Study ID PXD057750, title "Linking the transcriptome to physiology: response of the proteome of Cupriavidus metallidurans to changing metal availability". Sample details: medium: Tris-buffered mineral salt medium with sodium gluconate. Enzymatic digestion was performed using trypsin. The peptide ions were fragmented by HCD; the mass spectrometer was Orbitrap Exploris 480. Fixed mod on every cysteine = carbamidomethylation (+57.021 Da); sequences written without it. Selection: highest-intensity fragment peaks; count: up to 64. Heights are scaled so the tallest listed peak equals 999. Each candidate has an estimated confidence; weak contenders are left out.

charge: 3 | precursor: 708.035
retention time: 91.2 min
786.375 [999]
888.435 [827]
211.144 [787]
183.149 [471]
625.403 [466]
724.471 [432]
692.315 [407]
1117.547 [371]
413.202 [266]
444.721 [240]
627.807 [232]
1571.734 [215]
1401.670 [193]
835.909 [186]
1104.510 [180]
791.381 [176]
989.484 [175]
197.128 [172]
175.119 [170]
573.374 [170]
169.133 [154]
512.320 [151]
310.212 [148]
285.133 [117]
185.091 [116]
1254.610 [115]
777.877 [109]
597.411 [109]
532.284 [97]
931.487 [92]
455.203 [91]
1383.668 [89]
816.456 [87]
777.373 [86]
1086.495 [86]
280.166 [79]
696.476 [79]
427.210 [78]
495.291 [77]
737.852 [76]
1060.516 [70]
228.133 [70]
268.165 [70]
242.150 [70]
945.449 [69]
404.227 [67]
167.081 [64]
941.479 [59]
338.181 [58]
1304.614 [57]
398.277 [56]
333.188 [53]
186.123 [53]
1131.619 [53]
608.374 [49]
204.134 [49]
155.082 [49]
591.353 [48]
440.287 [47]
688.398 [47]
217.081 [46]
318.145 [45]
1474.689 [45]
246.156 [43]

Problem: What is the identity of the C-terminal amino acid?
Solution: Arginine [R].

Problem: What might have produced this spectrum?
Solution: {"AAVPLVPGYHGEDQDATLLR": 0.99}

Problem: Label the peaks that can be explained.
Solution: y1 = 175.119, b3 = 242.150, int AVP = 268.165, int VPL = 310.212, int PGY = 318.145, int PGYH = 455.203, y5 = 573.374, y11^2 = 627.807, y6 = 688.398, y13^2 = 737.852, y14-H2O^2 = 777.373, y14-H2O^2 isotope = 777.877, y14^2 = 786.375, y7 = 816.456, y15^2 = 835.909, y8 = 931.487, y10 = 1117.547, y11 = 1254.610, y13 = 1474.689, y14 = 1571.734

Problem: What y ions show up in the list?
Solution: y1, y5, y6, y7, y8, y10, y11, y13, y14 and y15.

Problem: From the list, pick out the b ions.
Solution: b3.

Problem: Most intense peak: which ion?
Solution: It is y14^2 at m/z 786.375: the last 14 residues (PGYHGEDQDATLLR), charge 2+.

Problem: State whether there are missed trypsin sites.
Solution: There are none.